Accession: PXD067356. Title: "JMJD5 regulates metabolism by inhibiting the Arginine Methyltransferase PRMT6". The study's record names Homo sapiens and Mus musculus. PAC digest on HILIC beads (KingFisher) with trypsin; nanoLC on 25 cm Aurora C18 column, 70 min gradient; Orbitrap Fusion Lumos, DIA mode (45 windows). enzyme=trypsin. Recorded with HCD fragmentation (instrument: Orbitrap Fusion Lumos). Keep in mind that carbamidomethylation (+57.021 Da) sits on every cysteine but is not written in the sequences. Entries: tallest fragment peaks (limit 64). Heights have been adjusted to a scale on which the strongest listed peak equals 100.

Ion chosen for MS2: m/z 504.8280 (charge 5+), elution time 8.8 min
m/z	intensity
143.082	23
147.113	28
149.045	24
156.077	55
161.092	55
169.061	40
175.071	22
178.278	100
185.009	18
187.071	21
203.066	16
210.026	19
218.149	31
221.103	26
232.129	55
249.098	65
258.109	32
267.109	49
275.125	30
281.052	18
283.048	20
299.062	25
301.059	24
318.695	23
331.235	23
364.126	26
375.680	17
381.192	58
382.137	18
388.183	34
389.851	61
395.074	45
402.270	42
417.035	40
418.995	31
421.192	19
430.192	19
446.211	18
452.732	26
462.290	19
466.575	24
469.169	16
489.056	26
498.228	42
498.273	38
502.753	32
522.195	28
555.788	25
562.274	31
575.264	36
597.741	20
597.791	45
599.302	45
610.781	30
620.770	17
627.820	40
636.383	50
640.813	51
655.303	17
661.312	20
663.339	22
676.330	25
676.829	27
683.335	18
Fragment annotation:
147.113 → y1 +K
218.149 → y2 +A
331.235 → y3 +L
402.270 → y4 +A
498.273 → y9²⁺
555.788 → y10²⁺ +N(deam)
599.302 → y11²⁺ +S
663.339 → y12²⁺ +Q
267.109 → b2 +EH
382.137 → b3 +D
469.169 → b4 +S
683.335 → y13-NH3²⁺
249.098 → b2-H2O
364.126 → b3-H2O
522.195 → b5-H2O
258.109 → internal AEG
Sequence: EHDSAEGSHTSGQSN(deam)GRDHQALAK - 0.90
Mods: deamidation on N15; Chemical formula: C99H154N36O42; Monoisotopic mass: 2519.1021 Da; Intensity explained: 25%; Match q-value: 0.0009; Precursor neutral mass: 2519.104 Da; Order not shown by the fragments: E1-H2, A5-G12, G16-Q20